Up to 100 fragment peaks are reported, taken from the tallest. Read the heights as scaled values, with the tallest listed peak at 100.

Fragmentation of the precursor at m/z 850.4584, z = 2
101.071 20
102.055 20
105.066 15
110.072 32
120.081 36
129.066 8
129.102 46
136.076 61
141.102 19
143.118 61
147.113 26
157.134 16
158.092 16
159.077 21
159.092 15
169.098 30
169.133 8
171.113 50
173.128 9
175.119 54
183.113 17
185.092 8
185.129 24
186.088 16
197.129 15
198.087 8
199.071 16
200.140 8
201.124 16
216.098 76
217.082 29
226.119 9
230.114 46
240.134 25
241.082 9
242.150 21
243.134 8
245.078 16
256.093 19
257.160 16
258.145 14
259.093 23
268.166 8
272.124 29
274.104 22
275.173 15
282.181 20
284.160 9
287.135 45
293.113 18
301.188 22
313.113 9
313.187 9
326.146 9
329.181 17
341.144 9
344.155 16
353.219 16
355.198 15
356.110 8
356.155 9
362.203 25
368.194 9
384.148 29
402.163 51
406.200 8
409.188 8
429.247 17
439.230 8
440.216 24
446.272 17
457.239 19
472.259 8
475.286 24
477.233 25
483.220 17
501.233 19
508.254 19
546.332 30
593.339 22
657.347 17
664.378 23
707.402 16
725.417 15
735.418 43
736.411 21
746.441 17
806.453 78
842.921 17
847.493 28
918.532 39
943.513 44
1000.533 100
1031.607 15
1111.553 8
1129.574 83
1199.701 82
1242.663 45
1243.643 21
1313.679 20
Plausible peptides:
  VGDTGAPALATSLALSQK - 90%
Calculated mass: 1698.9152 Da | Mass error: -7.6 ppm | Explained intensity: 20% | Bond coverage: 12 of 17 | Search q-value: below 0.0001 | Measured neutral mass: 1698.902 Da | Residues the ladder does not order: V1-D3, G5-A6, P7-A8, S12-L13
Annotation: 147.113 (y1) | 275.173 (y2) | 362.203 (y3) | 475.286 (y4) | 546.332 (y5) | 746.441 (y7) | 847.493 (y8) | 918.532 (y9) | 1031.607 (y10) | 1199.701 (y12) | 664.378 (y14(2+)) | 272.124 (b3) | 501.233 (b6) | 257.160 (y2-H2O) | 258.145 (y2-NH3) | 483.220 (b6-H2O) | 129.102 (a2) | 101.071 (imm. Q)
Likely co-fragmented peptide: GISQAIEGHAAAFGTLR, charge 2, m/z 849.95; its peaks: 171.113 (b2) | 175.119 (y1) | 446.272 (y4) | 457.239 (b5) | 593.339 (y5) | 735.418 (y7) | 806.453 (y8) | 943.513 (y9) | 1000.533 (y10) | 1129.574 (y11) | 1242.663 (y12)

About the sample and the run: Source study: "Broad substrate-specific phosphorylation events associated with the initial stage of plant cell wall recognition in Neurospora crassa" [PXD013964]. Sampled organism(s): Neurospora crassa. The sample: strain: FGSC 2489; genotype: wild type; medium: Vogel's salts, pre-grown on 2% sucrose; treatment: D-galacturonic acid + L-rhamnose; dose: 1 mM each; time: 2 minute. Enzyme used for proteolysis: trypsin. Measured on Q Exactive.